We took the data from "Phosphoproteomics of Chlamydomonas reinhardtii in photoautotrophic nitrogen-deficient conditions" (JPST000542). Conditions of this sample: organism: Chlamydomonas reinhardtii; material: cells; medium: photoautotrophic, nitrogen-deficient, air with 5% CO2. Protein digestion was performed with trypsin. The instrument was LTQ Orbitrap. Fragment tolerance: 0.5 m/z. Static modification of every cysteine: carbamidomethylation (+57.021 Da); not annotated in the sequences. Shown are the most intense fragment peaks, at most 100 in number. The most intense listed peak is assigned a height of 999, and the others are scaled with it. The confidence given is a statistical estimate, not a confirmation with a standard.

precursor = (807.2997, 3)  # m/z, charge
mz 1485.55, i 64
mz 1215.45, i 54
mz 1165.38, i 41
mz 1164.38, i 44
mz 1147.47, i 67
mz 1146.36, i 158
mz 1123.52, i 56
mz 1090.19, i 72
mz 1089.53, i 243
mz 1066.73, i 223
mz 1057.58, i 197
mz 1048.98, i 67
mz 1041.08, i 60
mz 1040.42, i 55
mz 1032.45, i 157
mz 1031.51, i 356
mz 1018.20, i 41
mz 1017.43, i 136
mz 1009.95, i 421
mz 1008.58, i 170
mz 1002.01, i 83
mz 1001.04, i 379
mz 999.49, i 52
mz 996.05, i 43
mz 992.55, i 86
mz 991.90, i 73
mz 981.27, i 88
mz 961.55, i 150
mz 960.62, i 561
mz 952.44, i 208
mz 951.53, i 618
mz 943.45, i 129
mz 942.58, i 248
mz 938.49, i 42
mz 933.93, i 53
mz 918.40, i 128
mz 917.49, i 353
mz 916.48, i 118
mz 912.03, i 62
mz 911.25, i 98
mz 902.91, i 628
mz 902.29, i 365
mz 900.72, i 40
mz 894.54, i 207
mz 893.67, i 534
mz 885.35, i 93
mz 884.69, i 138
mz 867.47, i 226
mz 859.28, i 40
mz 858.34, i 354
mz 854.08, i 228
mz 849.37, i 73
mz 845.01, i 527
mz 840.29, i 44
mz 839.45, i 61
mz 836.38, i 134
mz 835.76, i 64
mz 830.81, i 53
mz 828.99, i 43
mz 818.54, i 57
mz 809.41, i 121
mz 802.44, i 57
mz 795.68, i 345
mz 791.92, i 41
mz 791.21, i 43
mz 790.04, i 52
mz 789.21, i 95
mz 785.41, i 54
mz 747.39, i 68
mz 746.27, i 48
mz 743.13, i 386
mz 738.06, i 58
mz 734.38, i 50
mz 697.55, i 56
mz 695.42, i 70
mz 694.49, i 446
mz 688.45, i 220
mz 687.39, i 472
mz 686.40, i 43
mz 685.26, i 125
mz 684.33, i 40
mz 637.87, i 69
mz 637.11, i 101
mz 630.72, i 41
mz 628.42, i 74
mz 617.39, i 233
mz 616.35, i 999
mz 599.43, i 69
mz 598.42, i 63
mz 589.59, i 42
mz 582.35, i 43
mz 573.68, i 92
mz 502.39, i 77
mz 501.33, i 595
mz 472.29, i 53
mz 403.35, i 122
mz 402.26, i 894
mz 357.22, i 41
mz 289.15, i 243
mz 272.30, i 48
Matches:
1) ELDM[Oxidation]EHYDDS[Phospho]GDDDADVINR: 95%
Modified residues: oxidation on M4 and phosphorylation on S10 | Formula: C93H139N26O46PS | Mass error: -0.9 ppm | Intensity explained: 57% | Backbone bonds with an ion: 10 of 19 | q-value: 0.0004 | Precursor neutral mass: 2418.877 Da | Residues the ladder does not order: E1-D9, S10-G11
Explained peaks:
- y2, 289.15
- y3, 402.26
- y4, 501.33
- y5, 616.35
- y6, 687.39
- y7, 802.44
- y8, 917.49
- y9, 1032.45
- b9, 1164.38
- b14 2+, 867.47
- b15 2+, 902.91
- b16 2+, 960.62
- b17 2+, 1009.95
- b18 2+, 1066.73
- b19 2+, 1123.52
- y5-H2O, 598.42
- y7-NH3, 785.41
- y15-H3PO4 2+, 845.01
- y18-H3PO4 2+, 1040.42
- b14-H3PO4 2+, 818.54
- b14-H2O 2+, 858.34
- b15-H3PO4 2+, 854.08
- b16-H3PO4 2+, 911.25
- b16-H2O 2+, 951.53
- b17-H2O 2+, 1001.04
- b18-H3PO4 2+, 1017.43
- b18-H2O 2+, 1057.58
- y10 or y18 2+, 1089.53
- b9-H2O or y19 2+, 1146.36
- y3 iso1, 403.35
- y4 iso1, 502.39
- y6 iso1, 688.45
- y8 iso1, 918.40
- b9 iso1, 1165.38